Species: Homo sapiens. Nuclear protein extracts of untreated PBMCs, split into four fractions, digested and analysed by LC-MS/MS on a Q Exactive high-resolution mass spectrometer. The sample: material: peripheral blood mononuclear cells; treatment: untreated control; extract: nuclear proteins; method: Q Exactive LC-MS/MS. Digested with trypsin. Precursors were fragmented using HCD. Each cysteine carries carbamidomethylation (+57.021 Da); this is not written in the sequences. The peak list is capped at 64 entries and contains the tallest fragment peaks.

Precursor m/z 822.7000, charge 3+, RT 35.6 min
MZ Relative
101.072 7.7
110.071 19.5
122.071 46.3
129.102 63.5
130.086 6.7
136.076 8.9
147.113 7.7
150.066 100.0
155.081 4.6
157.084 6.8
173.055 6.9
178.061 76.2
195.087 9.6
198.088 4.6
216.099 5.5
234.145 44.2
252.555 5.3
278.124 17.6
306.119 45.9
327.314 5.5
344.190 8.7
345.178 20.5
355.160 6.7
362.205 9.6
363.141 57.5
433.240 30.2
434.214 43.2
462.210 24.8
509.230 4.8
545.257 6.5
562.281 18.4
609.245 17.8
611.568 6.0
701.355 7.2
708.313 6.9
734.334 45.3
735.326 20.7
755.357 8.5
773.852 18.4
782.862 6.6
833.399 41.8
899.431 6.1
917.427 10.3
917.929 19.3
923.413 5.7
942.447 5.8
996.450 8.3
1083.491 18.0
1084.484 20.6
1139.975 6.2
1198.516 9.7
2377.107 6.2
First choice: [Acetyl]-HQGVMVGMGQKDCYVGDEAQSK
Certainty: high, 90%
Lower-ranked matches: none
Theoretical neutral mass: 2465.0774 Da
Explained intensity: 34%
Cleavages seen: 8 of 21
Protein match: Beta-actin-like protein 2 (ACTBL2, Q562R1)
Protein's organism: Homo sapiens
Measured neutral mass: 2465.078 Da
Order taken from the database: H1-C13, G16-D17
Fragment matches: {"y1-H2O": 129.102, "y7": 734.334, "y2": 234.145, "y8": 833.399, "y4": 433.240, "y3-NH3": 345.178, "immonium H": 110.071, "y5": 562.281, "y3": 362.205, "immonium Y": 136.076, "y3-H2O": 344.190, "y9": 996.450, "y1": 147.113, "immonium Q": 101.072, "y1-NH3": 130.086, "y5-NH3": 545.257}